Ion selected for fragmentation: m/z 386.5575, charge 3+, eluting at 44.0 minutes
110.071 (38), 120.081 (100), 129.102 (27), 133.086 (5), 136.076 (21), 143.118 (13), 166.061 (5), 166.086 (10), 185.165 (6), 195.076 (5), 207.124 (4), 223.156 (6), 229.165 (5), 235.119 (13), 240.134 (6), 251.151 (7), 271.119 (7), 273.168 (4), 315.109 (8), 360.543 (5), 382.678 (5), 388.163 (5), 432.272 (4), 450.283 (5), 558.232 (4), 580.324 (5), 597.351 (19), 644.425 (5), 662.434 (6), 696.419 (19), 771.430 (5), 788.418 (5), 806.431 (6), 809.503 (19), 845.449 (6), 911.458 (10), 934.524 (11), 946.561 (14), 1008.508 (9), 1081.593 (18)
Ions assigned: 110.071 = imm H; 120.081 = imm F; 166.086 = y(1); 195.076 = b(2)-NH3; 207.124 = internal-PH-CO; 223.156 = internal-HL-CO; 235.119 = internal-PH; 251.151 = internal-HL; 432.272 = y(3)-H2O; 450.283 = y(3); 580.324 = y(4)-NH3; 597.351 = y(4); 696.419 = y(5); 809.503 = y(6); 946.561 = y(7)
Putative peptide: NPHLVFRKF
Reliability: 0.99
Monoisotopic mass: 1156.6505 Da; Precursor mass error: +0.1 ppm; Matched intensity: 56%; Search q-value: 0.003; Neutral mass: 1156.651 Da

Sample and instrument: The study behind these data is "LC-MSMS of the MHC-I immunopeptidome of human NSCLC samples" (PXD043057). Species: Homo sapiens. Experimental condition: material: lung tumor tissue; clinical group: non-small cell lung carcinoma; extract: MHC class I immunoprecipitation (W6/32), eluted peptides. The peptides went into the measurement without being digested by a protease. MS used: orbitrap.